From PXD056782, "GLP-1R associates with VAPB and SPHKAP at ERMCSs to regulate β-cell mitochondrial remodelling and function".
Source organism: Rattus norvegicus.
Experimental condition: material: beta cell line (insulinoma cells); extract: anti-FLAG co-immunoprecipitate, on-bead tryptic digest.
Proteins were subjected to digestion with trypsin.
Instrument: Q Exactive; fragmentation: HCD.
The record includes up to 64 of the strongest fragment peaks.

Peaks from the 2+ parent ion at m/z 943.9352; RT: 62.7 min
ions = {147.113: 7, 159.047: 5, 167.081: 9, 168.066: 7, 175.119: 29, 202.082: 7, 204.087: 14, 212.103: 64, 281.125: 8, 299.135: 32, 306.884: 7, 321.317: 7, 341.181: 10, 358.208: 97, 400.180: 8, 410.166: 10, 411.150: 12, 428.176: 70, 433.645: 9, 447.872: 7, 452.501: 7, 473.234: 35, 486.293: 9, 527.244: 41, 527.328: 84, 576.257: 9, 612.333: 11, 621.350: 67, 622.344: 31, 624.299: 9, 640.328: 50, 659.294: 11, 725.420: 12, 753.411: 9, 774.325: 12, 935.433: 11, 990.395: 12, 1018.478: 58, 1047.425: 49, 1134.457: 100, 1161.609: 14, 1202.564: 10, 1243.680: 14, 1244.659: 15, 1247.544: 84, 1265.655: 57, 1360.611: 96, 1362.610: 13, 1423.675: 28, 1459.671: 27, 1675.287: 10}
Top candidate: PNSEVLLSGSEDADDPNK (99%)
Formula: C77H123N21O34; Monoisotopic mass: 1885.8541 Da; Matched intensity: 62%; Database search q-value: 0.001; Stretches of unproven order: P1-N2, S10-E11, A13-D14, P16-N17
Assignments: 147.113 y1 | 202.082 int(NS) | 212.103 b2 | 281.125 b3-H2O | 299.135 b3 | 341.181 y3-NH3 | 358.208 y3 | 400.180 a4 | 410.166 b4-H2O | 411.150 b4-NH3 | 428.176 b4 | 473.234 y4 | 527.244 b5 | 612.333 a6 | 640.328 b6 | 659.294 y6 | 725.420 a7 | 753.411 b7 | 774.325 y7 | 990.395 y9 | 1047.425 y10 | 1134.457 y11 | 1247.544 y12 | 1360.611 y13 | 1459.671 y14